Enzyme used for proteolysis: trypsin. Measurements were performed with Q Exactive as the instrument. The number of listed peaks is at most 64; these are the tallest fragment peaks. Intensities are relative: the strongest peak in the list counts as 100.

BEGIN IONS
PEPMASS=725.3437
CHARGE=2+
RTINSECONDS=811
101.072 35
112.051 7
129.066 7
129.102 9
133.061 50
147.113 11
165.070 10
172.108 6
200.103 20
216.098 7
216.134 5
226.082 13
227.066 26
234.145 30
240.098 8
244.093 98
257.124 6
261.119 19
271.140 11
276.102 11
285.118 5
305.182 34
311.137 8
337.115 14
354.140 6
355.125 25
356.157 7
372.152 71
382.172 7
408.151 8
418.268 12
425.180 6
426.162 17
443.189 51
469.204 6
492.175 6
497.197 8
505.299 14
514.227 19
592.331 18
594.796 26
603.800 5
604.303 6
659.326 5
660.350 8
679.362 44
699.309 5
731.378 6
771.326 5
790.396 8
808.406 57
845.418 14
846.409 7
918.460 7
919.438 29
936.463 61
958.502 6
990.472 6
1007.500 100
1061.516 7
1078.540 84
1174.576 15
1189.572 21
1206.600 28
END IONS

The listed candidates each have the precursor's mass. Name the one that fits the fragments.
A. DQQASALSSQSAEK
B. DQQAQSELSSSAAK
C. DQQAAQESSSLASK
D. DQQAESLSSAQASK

C. In terms of matched b and y ions, the counts are 9 for A, 8 for B, 18 for C and 10 for D.

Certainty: 99%
Marked peaks: imm. Q = 101.072 | y(1)-H2O = 129.102 | y(1) = 147.113 | internal-QA-CO = 172.108 | internal-QA = 200.103 | a(2) = 216.098 | y(2)-H2O = 216.134 | b(2)-H2O = 226.082 | b(2)-NH3 = 227.066 | y(2) = 234.145 | b(2) = 244.093 | internal-QQ = 257.124 | internal-QAA = 271.140 | y(3) = 305.182 | b(3)-H2O = 354.140 | b(3)-NH3 = 355.125 | b(3) = 372.152 | y(4) = 418.268 | b(4)-H2O = 425.180 | b(4)-NH3 = 426.162 | b(4) = 443.189 | b(5)-NH3 = 497.197 | y(5) = 505.299 | b(5) = 514.227 | y(6) = 592.331 | y(12)-H2O++ = 594.796 | y(12)++ = 603.800 | y(12)++ isotope = 604.303 | y(7) = 679.362 | b(7) = 771.326 | y(8)-H2O = 790.396 | y(8) = 808.406 | y(9)-H2O = 918.460 | y(9)-NH3 = 919.438 | y(9) = 936.463 | y(10)-NH3 = 990.472 | y(10) = 1007.500 | y(11)-NH3 = 1061.516 | y(11) = 1078.540 | y(12)-NH3 = 1189.572 | y(12) = 1206.600